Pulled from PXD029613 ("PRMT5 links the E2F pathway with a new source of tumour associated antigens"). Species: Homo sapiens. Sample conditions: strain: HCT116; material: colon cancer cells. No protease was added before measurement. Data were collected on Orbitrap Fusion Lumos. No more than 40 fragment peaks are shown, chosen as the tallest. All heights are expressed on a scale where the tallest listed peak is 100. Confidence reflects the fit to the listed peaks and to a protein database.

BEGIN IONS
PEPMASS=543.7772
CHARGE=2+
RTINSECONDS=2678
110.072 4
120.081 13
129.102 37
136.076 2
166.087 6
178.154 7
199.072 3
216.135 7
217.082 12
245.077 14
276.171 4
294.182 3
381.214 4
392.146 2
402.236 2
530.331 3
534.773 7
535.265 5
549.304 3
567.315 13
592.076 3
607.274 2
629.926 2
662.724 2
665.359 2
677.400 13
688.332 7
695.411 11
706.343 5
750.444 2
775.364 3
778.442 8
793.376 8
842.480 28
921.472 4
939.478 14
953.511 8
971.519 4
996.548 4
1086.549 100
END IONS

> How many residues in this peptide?
Residue count: 9.

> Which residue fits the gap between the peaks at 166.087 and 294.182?
The match is lysine (K): gap 128.095, residue mass 128.095.

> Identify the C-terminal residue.
Phenylalanine (F)

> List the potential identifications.
DEFKSVSKF (99%)

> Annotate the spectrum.
mz,ion
1086.549,p
842.480,y7
245.077,b2
567.315,y5
677.400,y6-H2O
120.081,Imm-F
217.082,a2
695.411,y6
793.376,b7
953.511,y8-H2O
688.332,b6-H2O
216.135,int. KS
534.773,p-H2O 2+
166.087,y1
706.343,b6
535.265,p-NH3 2+
381.214,y3
971.519,y8
276.171,y2-H2O
921.472,b8
294.182,y2
549.304,y5-H2O
775.364,b7-H2O
607.274,b5
402.236,int. KSVS
392.146,b3

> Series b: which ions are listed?
b2, b3, b5, b6, b7 and b8.

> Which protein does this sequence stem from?
UTP--glucose-1-phosphate uridylyltransferase (UGP2, Q16851), residues 316 to 324.